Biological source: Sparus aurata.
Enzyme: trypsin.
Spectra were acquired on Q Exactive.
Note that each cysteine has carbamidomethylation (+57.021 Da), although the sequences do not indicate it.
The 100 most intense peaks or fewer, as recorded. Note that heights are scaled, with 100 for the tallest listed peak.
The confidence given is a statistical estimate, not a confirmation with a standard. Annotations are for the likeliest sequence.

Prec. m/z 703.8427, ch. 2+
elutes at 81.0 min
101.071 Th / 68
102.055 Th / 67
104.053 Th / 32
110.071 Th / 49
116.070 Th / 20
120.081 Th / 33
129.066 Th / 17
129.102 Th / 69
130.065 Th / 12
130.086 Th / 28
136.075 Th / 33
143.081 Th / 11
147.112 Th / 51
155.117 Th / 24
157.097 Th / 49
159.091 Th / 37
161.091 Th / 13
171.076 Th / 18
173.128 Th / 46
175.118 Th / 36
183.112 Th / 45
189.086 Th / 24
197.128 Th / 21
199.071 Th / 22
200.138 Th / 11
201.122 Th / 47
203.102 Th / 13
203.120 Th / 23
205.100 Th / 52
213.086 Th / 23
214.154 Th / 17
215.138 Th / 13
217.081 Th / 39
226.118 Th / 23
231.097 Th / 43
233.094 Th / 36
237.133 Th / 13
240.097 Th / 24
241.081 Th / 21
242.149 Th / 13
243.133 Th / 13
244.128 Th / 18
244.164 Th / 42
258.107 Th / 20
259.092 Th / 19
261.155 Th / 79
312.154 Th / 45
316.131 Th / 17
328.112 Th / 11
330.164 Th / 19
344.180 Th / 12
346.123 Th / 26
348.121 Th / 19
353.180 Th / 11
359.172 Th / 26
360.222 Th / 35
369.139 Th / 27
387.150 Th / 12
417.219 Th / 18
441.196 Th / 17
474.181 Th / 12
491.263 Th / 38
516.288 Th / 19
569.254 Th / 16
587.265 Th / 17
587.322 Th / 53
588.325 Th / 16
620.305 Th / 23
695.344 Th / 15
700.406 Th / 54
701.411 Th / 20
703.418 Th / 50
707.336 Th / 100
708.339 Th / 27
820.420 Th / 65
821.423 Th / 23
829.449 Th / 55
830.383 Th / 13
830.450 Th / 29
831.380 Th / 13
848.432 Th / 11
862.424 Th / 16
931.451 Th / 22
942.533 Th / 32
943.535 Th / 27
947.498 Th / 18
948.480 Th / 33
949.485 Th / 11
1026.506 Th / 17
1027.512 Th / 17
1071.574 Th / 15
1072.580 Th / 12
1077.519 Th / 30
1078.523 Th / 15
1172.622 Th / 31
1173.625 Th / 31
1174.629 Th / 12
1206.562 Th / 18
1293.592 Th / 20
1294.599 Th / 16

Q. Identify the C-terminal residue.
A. Lysine, symbol K.

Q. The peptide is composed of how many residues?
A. It contains 12 residues.

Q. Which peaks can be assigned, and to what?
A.
147.112	y1
261.155	y2
360.222	y3
491.263	y4
620.305	y5
707.336	y6
820.420	y7
948.480	y8
1077.519	y9
1206.562	y10
1293.592	y11
201.122	b2
330.164	b3
587.265	b5
129.102	y1-H2O
130.086	y1-NH3
244.128	y2-NH3
931.451	y8-NH3
183.112	b2-H2O
312.154	b3-H2O
441.196	b4-H2O
569.254	b5-H2O
173.128	a2
328.112	SEE-H2O internal
346.123	SEE internal
348.121	SEM internal
369.139	EEQ-H2O internal
387.150	EEQ internal
474.181	SEEQ internal
101.071	imm Q
102.055	imm E
104.053	imm M
708.339	y6 iso1
821.423	y7 iso1
949.485	y8 iso1
1078.523	y9 iso1
1294.599	y11 iso1

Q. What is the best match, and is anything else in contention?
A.
1) LSEEQLSEMVNK (almost certain, 99%)

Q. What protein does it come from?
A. Arpin (ARPIN, A0A671VZQ8), residues 111 to 122.

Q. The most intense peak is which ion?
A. The peak at m/z 707.336 is assigned to y6, which represents the last 6 residues (SEMVNK), charge 1+.

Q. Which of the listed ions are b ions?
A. b2, b3 and b5.

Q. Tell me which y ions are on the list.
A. y1, y2, y3, y4, y5, y6, y7, y8, y9, y10 and y11.